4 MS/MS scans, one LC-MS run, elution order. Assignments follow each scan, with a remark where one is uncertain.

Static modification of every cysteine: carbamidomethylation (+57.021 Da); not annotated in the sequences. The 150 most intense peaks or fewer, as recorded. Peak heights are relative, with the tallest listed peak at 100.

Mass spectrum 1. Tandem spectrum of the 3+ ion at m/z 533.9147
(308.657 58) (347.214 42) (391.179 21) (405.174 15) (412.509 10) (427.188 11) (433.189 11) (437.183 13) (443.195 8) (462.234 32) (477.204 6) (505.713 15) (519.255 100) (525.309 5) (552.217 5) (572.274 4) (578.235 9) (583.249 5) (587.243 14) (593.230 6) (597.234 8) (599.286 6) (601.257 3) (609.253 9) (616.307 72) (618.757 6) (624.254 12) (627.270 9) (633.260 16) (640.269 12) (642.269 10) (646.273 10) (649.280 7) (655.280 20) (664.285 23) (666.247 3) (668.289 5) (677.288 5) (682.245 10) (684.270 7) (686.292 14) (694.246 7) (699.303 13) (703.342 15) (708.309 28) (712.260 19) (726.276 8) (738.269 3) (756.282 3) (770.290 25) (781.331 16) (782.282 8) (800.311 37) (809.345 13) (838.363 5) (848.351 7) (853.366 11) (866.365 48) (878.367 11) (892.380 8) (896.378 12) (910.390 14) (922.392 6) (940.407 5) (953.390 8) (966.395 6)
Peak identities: 462.234 y4+, 519.255 y5+ +G, 616.307 y6+ +P, 308.657 y6++, 703.342 y7+ +S, 953.390 y9+ +PE[+23.9581], 477.204 y9++, 609.253 y11++ +YT, 708.309 y13++ +PT, 599.286 y6-NH3+, 699.303 y13-H2O++
Sequences that fit:
- ALPTYTPESPGDATR with an aluminium ion in place of three protons (+23.958 Da) (unlocalised), probable, 90%
Measured neutral mass: 1598.722 Da

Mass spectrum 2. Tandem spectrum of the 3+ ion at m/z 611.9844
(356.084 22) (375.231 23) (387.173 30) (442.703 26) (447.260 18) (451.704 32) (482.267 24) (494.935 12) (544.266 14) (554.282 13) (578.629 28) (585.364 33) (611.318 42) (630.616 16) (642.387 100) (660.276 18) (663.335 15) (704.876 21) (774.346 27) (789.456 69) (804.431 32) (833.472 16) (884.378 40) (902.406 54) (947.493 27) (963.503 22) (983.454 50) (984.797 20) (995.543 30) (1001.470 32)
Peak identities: 375.231 y3+ +VEK, 585.364 y5+ +PL, 833.472 y7+ +FT, 774.346 b6+, 902.406 b7+ +Q, 451.704 b7++, 1001.470 b8+ +V, 884.378 b7-H2O+, 442.703 b7-H2O++, 983.454 b8-H2O+
Sequences that fit:
- ELQHIEQVFTPLVEK and an aluminium ion in place of three protons (+23.958 Da), position not fixed by the fragments, possible, 40%
Measured neutral mass: 1832.931 Da

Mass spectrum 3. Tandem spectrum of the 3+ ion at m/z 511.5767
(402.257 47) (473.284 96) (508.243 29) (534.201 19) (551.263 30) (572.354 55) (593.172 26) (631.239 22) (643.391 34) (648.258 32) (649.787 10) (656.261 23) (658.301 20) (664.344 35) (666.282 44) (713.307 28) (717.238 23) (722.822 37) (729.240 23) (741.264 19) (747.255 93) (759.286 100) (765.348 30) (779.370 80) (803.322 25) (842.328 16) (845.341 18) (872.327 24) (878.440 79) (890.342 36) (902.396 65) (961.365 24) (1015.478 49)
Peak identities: 473.284 y5+, 572.354 y6+ +V, 643.391 y7+ +A, 631.239 b5+, 759.286 b6+ +Q, 890.342 b7+ +M, 961.365 b8+ +A, 741.264 b6-H2O+, 872.327 b7-H2O+
Sequences that fit:
- SYLENQMAVALGGR, carrying an aluminium ion in place of three protons (+23.958 Da) at an undetermined site, possible, 40%
Measured neutral mass: 1531.708 Da

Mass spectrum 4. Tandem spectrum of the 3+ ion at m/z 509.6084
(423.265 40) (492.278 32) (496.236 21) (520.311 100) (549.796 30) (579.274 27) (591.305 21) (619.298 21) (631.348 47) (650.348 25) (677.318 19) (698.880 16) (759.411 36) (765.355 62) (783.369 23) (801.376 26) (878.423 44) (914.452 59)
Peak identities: 423.265 y3+ +YIK, 520.311 y4+ +P, 801.376 y6+ +E[+23.9581]Q, 914.452 y7+ +L, 549.796 y9++ +AL, 631.348 y5-NH3+, 783.369 y6-H2O+
Sequences that fit:
- LDSLALLEQPYIK with an aluminium ion in place of three protons (+23.958 Da) (unlocalised), possible, 40%
Measured neutral mass: 1525.803 Da

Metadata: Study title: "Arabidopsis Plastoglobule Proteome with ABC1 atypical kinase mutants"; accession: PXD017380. Sample: Arabidopsis thaliana. Recorded for this sample: strain: Col-0; time: 2.5 weeks growth; medium: soil, 16 hour photoperiod. Enzymatic digestion was performed using trypsin. Measurements were performed with Q Exactive as the instrument.